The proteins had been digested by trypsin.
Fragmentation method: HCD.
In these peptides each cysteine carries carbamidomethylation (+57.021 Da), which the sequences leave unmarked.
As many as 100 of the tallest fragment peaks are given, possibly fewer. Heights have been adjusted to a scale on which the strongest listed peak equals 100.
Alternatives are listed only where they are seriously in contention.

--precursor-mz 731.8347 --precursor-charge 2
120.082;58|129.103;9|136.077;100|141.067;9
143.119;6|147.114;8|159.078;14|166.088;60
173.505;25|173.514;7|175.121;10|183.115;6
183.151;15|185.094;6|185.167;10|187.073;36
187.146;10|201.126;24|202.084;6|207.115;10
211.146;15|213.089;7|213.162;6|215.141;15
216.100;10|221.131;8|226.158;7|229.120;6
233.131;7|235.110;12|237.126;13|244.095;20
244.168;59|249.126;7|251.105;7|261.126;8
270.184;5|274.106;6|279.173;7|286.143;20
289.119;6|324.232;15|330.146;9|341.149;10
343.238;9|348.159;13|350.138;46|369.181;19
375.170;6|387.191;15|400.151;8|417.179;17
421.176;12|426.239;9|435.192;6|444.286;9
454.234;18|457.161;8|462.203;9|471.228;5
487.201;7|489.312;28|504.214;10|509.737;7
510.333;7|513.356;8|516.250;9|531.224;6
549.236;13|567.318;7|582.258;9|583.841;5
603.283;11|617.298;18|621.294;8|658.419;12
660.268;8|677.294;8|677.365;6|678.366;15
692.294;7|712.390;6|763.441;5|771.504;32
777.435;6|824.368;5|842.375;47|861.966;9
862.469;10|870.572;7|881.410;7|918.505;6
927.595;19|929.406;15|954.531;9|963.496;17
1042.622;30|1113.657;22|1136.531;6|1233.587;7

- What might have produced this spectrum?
  1. GEVTFSPYSNSGAF - very strong

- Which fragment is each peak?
  120.082 = imm. F | 136.077 = imm. Y | 159.078 = a_2 | 166.088 = y_1 | 187.073 = b_2 | 216.100 = internal-SGA | 237.126 = y_2 | 286.143 = b_3 | 289.119 = internal-SNS | 330.146 = internal-NSGA | 348.159 = internal-SPY | 369.181 = b_4-H2O | 387.191 = b_4 | 435.192 = internal-SPYS | 462.203 = internal-PYSN | 516.250 = b_5-H2O | 549.236 = internal-PYSNS | 582.258 = y_6 | 603.283 = b_6-H2O | 621.294 = b_6 | 824.368 = y_8-H2O | 842.375 = y_8 | 881.410 = b_8 | 929.406 = y_9

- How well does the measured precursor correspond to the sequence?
  Using the theoretical m/z of 731.8279, one obtains an error of +9.3 ppm.

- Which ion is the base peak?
  The peak at m/z 136.077 belongs to imm. Y, i.e. the immonium ion of tyrosine.